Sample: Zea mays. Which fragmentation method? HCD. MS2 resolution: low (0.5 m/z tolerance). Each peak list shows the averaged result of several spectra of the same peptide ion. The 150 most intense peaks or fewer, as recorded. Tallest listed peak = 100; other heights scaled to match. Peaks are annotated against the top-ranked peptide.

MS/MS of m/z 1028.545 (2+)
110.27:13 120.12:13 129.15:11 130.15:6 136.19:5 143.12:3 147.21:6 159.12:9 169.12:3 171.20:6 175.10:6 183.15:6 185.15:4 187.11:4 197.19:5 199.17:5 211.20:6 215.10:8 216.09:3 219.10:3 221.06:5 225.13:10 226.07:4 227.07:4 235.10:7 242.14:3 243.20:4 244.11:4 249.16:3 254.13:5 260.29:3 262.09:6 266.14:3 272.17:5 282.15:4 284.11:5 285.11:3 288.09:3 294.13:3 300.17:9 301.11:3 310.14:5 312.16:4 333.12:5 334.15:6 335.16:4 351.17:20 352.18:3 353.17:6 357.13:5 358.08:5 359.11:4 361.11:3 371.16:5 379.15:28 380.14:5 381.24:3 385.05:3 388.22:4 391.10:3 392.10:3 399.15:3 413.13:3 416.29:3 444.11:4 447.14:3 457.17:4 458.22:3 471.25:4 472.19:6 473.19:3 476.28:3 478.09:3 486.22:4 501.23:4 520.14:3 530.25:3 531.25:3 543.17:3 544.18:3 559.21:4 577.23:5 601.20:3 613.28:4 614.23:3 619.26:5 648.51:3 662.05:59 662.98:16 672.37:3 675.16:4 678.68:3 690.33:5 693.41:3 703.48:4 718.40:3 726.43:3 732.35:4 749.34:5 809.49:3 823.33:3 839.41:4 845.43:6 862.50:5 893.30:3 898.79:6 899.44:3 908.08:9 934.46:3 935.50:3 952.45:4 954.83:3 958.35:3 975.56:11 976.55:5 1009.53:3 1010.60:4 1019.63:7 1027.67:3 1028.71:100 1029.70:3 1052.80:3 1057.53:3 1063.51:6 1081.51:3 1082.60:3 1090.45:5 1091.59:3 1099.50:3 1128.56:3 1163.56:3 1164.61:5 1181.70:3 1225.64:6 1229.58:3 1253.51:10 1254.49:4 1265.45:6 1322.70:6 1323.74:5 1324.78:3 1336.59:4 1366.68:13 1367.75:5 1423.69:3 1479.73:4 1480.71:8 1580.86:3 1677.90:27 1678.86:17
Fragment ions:
- 110.27: imm(H)
- 129.15: b2
- 136.19: imm(Y)
- 175.10: y1
- 242.14: b3
- 244.11: y2-H2O
- 262.09: y2
- 351.17: a4
- 361.11: b4-H2O
- 379.15: b4
- 380.14: b4 isotope
- 388.22: y4-H2O
- 476.28: b5
- 530.25: y6-H2O
- 559.21: b6-H2O
- 577.23: b6
- 662.05: y7
- 662.98: y7 isotope
- 672.37: b7-H2O
- 690.33: b7
- 732.35: y8-NH3
- 749.34: y8
- 862.50: y9
- 908.08: y17++
- 975.56: y10
- 976.55: y10 isotope
- 1019.63: precursor-H2O++
- 1063.51: b10-H2O
- 1081.51: b10
- 1090.45: y11
- 1091.59: y11 isotope
- 1253.51: y12
- 1254.49: y12 isotope
- 1366.68: y13
- 1367.75: y13 isotope
- 1479.73: y14
- 1580.86: y15
- 1677.90: y16
- 1678.86: y16 isotope
Potential peptides: {"AGIHPTIIYDIISNAAGSSR": 0.99}
Mods: none
Intensity explained: 39%